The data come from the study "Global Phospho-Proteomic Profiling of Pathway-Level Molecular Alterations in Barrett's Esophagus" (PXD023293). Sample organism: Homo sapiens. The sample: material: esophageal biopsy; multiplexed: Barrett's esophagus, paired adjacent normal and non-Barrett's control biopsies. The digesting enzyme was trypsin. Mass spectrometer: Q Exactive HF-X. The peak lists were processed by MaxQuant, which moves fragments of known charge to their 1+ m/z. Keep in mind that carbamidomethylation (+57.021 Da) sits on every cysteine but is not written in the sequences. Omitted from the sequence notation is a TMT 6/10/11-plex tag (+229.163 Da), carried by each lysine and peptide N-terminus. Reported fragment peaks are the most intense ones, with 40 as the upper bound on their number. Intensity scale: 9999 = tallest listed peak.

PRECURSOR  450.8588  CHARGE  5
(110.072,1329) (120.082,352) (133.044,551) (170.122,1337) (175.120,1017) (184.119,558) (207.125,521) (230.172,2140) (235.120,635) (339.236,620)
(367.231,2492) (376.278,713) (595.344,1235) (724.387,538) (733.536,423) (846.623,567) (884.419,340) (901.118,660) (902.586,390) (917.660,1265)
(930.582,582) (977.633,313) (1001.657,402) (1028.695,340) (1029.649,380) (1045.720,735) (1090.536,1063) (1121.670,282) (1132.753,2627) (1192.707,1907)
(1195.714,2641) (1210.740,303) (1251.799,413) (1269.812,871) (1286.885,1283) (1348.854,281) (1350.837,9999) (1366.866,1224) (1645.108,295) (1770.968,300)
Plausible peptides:
#1 HLDECPHSQALKK (0.99)
Mods: only the fixed ones | Explained intensity: 45% | From protein: Anterior gradient protein 2 homolog (AGR2, O95994) | Protein's organism: Homo sapiens | Precursor neutral mass: 2249.258 Da
Marked peaks: 376.278 y1, 733.536 y2, 846.623 y3, 917.660 y4, 1045.720 y5, 1132.753 y6, 1269.812 y7, 1366.866 y8, 1770.968 y11, 367.231 b1, 184.119 b1²⁺, 595.344 b3, 724.387 b4, 884.419 b5, 1028.695 y5-NH3, 1251.799 y7-H2O, 1348.854 y8-H2O, 339.236 a1, 110.072 H immonium, 133.044 C(cam) immonium, 230.172 tag ion